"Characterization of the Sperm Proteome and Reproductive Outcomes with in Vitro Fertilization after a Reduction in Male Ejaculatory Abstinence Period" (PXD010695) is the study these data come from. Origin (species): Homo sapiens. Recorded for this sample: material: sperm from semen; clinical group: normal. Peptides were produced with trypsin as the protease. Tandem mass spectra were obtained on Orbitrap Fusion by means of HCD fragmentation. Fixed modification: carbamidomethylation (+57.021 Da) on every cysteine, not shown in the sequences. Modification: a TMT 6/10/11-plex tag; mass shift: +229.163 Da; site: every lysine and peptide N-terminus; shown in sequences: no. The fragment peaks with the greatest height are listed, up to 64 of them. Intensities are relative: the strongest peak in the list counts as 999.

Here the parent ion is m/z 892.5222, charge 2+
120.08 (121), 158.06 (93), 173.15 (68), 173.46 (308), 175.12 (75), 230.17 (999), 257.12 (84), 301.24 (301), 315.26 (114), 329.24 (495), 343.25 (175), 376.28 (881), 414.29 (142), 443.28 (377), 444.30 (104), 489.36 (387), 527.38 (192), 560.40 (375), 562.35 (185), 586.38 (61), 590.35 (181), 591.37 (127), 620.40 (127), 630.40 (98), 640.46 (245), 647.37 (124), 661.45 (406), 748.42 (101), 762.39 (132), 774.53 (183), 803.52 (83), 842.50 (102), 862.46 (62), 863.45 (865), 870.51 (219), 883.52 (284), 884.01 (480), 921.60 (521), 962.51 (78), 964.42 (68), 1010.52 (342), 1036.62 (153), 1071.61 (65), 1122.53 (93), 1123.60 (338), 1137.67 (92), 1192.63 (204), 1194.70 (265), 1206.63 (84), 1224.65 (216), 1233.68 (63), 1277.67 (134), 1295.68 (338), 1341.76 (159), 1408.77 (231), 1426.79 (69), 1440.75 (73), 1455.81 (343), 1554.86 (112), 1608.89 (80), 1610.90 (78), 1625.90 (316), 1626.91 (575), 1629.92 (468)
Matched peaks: 376.28: y1 +K, 489.36: y2 +I, 560.40: y3 +A, 661.45: y4 +T, 774.53: y5 +L, 921.60: y6 +F, 1036.62: y7 +D, 1137.67: y8 +T, 1194.70: y9 +G, 1341.76: y10 +F, 1455.81: y11 +N, 329.24: b1 +V, 443.28: b2 +N, 590.35: b3 +F, 647.37: b4 +G, 748.42: b5 +T, 863.45: b6 +D, 1010.52: b7 +F, 1123.60: b8 +L, 1224.65: b9 +T, 1295.68: b10 +A, 1408.77: b11 +I, 1206.63: b9-H2O, 1277.67: b10-H2O, 301.24: a1, 562.35: a3, 883.52: precursor-H2O 2+, 884.01: precursor-NH3 2+, 120.08: imm. F, 230.17: whole tag
Possible identities:
  VNFGTDFLTAIK	99%
Chemical formula: C78[13C]8H136N16[15N]2O22; Matched intensity: 67%; Cleavages seen: 11 of 11; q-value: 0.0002; Neutral mass: 1783.030 Da; Order not fixed by the main ion series: none